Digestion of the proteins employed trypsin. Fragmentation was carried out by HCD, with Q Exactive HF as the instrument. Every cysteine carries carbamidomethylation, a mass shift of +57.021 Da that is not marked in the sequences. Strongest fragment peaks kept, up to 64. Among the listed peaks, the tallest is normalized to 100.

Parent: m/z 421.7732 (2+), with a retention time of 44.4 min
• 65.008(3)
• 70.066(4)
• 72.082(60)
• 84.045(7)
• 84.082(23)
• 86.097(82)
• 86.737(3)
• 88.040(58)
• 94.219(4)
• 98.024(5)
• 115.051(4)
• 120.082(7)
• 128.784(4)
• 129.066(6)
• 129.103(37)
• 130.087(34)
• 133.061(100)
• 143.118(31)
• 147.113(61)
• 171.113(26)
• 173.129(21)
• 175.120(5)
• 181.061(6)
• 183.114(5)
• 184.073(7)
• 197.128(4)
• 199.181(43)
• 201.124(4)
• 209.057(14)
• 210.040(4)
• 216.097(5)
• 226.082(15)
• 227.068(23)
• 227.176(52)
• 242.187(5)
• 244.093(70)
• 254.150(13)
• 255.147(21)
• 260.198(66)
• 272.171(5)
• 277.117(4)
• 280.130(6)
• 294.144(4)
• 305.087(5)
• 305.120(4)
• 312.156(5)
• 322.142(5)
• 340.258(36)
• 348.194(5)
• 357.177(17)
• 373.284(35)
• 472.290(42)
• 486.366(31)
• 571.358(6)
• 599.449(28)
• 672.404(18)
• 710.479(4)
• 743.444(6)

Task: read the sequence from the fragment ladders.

Given a precursor m/z of 421.7732 and a charge of 2+, the neutral mass equals 841.532 Da.

Series: y; read from: C-terminus; start: water plus a proton (19.018):
y1 147.113: +128.095 = K
y2 260.198: +113.085 = L/I
y3 373.284: +113.086 = L/I
y4 486.366: +113.082 = L/I
y5 599.449: +113.083 = L/I
Delta (MH+ - last y): 243.09 = tentatively D + Q, or E + N, or G + W, order unknown

b ladder, read from the N-terminal end, beginning with a proton (1.007):
b2 244.093: +243.086 = tentatively D + Q, or E + N, or G + W, order unknown
b3 357.177: +113.084 = L/I

That gives [243.086 Da]LLLLK; these steps do not settle the rest. Read L as L or I.

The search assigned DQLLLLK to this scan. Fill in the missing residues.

243.086 Da is DQ, whose residues add up to 243.086.
Its calculated mass is 841.527 Da, and the precursor gives 841.532.

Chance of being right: 99%
Peaks accounted for:
84.05 Q-17 immonium
84.08 K-17 immonium
86.10 L/I immonium
88.04 a1
129.10 y1-18
130.09 y1-17
147.11 y1
199.18 internal LL-28
216.10 a2
226.08 b2-18
227.07 b2-17
227.18 internal LL
242.19 y2-18
244.09 b2
260.20 y2
340.26 internal LLL
357.18 b3
373.28 y3
486.37 y4
599.45 y5
710.48 y6-17